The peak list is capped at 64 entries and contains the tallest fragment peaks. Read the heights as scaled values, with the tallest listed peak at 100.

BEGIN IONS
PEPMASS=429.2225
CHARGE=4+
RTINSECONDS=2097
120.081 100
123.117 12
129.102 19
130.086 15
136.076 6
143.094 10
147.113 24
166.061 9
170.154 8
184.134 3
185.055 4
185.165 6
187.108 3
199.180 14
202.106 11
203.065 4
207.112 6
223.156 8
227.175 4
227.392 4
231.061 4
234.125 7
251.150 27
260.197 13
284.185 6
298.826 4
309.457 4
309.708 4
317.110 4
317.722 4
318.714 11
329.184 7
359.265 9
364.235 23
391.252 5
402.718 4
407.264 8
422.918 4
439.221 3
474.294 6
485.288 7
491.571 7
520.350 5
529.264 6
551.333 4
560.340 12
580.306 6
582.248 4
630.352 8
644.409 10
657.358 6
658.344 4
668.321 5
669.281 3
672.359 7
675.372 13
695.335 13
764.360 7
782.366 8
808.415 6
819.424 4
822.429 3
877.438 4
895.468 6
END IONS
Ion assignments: y1 at 147.113, y2 at 260.197, y3 at 359.265, y4 at 474.294, y6 at 672.359, y7 at 819.424, b2 at 227.175, b3 at 364.235, b7 at 808.415, b8 at 895.468, y1-H2O at 129.102, y1-NH3 at 130.086, b6-H2O at 675.372, b8-H2O at 877.438, b8-H2O^2 at 439.221, a2 at 199.180, internal DS-H2O at 185.055, internal DS at 203.065, internal IH-CO at 223.156, internal DD at 231.061, internal IH at 251.150, imm(F) at 120.081
Likeliest peptide: IIHLTDDSFDT[Dehydrated]DVLK, probability 0.45; or IIHLTDDSFD[Dehydrated]TDVLK, probability 0.30; or IIHLTDDS[Dehydrated]FDTDVLK, probability 0.05
Observed mass: 1712.861 Da

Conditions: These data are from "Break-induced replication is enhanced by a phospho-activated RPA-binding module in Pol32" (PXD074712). Species in the dataset: Escherichia coli and Saccharomyces cerevisiae. The sample: material: recombinant Trx-Pol32 RBM (aa 248-264) fusion protein expressed in E. coli; treatment: in vitro kinase reaction with TAP-tagged Cdc7. The digest was prepared with trypsin. The spectra come from Orbitrap Exploris 480, and fragmentation was by HCD.